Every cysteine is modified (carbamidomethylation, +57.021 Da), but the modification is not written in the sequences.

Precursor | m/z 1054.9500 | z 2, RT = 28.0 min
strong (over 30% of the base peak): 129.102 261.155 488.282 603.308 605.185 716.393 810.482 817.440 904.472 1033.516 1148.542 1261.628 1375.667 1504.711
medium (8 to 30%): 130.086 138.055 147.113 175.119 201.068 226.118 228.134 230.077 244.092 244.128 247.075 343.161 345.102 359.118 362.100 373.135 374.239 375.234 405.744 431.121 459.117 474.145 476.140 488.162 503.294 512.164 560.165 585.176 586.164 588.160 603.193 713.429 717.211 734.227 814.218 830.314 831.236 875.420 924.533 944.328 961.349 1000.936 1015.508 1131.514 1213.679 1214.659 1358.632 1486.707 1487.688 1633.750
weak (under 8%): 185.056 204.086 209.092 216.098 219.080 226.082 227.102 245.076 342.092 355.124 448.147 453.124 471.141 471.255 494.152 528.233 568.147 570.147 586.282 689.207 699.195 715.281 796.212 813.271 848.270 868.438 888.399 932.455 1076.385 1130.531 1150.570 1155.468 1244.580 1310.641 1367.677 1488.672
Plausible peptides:
1. MDDNEENLDESTIDNLNK (very high)
Chemical formula: C83H133N23O39S; Bond coverage: 16 of 17; Protein match: Glutaminyl-peptide cyclotransferase (QPCT, Q16769); Order not fixed by the main ion series: M1-D2
Fragment annotation:
- y1-H2O, 129.102
- y1-NH3, 130.086
- y1, 147.113
- int. NE-CO, 216.098
- a2, 219.080
- int. NE-H2O, 226.082
- int. NL, 228.134
- int. DN, 230.077
- int. NE, 244.092
- y2-NH3, 244.128
- int. DE, 245.076
- b2, 247.075
- y2, 261.155
- int. NLD, 343.161
- int. DDN, 345.102
- int. NEE-H2O, 355.124
- int. DNE, 359.118
- b3, 362.100
- int. NEE, 373.135
- y3, 374.239
- a4, 448.147
- b4-NH3, 459.117
- y4-NH3, 471.255
- int. DDNE, 474.145
- b4, 476.140
- int. DNEE, 488.162
- y4, 488.282
- y5-NH3, 586.282
- b5-NH3, 588.160
- y5, 603.308
- b5, 605.185
- y6, 716.393
- b6, 734.227
- y7, 817.440
- b7, 848.270
- y8, 904.472
- b8-NH3, 944.328
- b8, 961.349
- y9-H2O, 1015.508
- y9, 1033.516
- b9, 1076.385
- y10-H2O, 1130.531
- y10-NH3, 1131.514
- y10, 1148.542
- y11, 1261.628
- y12-NH3, 1358.632
- y12, 1375.667
- y13-H2O, 1486.707
- y13-NH3, 1487.688
- y13, 1504.711
- y14, 1633.750

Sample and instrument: The sample was sourced from Homo sapiens. Recorded for this sample: material: urine; clinical group: healthy; extract: protein fraction (ultrafiltration retentate, digested); fraction: fraction 3-5; method: LC-MS/MS, Q Exactive. The peptide ions were fragmented by HCD.